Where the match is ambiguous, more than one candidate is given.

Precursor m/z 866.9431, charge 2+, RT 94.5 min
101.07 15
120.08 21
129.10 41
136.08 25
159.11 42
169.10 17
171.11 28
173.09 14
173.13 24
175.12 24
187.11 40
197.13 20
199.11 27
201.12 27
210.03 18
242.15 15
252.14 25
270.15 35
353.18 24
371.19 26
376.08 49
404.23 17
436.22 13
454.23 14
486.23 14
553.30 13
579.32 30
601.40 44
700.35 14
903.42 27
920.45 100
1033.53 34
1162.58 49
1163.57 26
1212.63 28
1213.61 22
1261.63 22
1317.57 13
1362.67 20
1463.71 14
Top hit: TPATTVELPEDYLQR
Conf.: secure
Chemical formula: C76H121N19O27 | Calculated monoisotopic mass: 1731.8679 Da | Cleavages seen: 9 of 14 | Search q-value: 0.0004 | Protein match: phenylalanine--tRNA ligase (AXG93_4225s1420, A0A176WRT3) | Residues: 347-361 | Protein's organism: Marchantia polymorpha
Peak identities:
175.12 y1
579.32 y4
920.45 y7
1033.53 y8
1162.58 y9
1261.63 y10
1362.67 y11
1463.71 y12
199.11 b2
270.15 b3
371.19 b4
700.35 b7
903.42 y7-NH3
252.14 b3-H2O
353.18 b4-H2O
454.23 b5-H2O
553.30 b6-H2O
171.11 a2
242.15 a3
169.10 internal-PA
173.09 internal-AT
173.13 internal-TV-CO
201.12 internal-TV
101.07 Imm-Q
136.08 Imm-Y

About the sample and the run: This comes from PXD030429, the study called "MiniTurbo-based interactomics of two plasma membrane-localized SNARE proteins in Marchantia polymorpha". The sample is from Marchantia polymorpha. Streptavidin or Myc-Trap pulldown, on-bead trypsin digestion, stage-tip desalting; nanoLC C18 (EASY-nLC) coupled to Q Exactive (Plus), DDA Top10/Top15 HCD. Cleavage enzyme: trypsin. Precursors were fragmented using HCD; instrument: Q Exactive.